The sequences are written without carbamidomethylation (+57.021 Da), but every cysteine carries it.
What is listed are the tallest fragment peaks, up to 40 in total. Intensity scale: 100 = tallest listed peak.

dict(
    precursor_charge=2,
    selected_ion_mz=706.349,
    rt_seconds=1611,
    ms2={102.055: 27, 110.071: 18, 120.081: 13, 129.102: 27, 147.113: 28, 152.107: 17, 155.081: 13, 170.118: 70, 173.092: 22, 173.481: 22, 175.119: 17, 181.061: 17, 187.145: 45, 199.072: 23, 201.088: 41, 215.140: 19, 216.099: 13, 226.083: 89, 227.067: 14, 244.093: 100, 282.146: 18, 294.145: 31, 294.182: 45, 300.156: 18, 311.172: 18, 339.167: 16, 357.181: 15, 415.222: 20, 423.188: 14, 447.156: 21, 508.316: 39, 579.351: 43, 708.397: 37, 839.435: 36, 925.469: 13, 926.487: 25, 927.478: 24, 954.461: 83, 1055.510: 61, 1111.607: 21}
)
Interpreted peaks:
102.055 → a1
120.081 → imm F
129.102 → y1-H2O
147.113 → y1
173.092 → internal EA-CO
187.145 → internal LT-CO
201.088 → internal EA
215.140 → internal LT
216.099 → a2
226.083 → b2-H2O
227.067 → b2-NH3
244.093 → b2
294.182 → y2
339.167 → b3-H2O
357.181 → b3
415.222 → internal EAK[hydroxyisobutyryl]
447.156 → internal DMEA
508.316 → y3
579.351 → y4
708.397 → y5
839.435 → y6
954.461 → y7
1055.510 → y8
Sequence: ENLTDMEAK[hydroxyisobutyryl]FK - 0.90
PTMs: hydroxyisobutyrylation on K9
Calculated mass: 1410.6701 Da
Share of listed intensity explained: 69%
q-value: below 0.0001
Protein's organism: Mus musculus
Neutral mass: 1410.683 Da
Order taken from the database: E1-N2

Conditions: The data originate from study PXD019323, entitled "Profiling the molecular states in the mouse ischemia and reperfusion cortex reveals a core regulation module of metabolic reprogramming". The specimen is from Mus musculus. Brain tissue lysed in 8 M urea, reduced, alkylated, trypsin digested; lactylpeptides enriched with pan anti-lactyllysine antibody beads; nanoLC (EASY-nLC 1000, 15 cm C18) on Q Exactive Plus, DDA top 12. The protease used was trypsin. Instrument: Q Exactive Plus, HCD.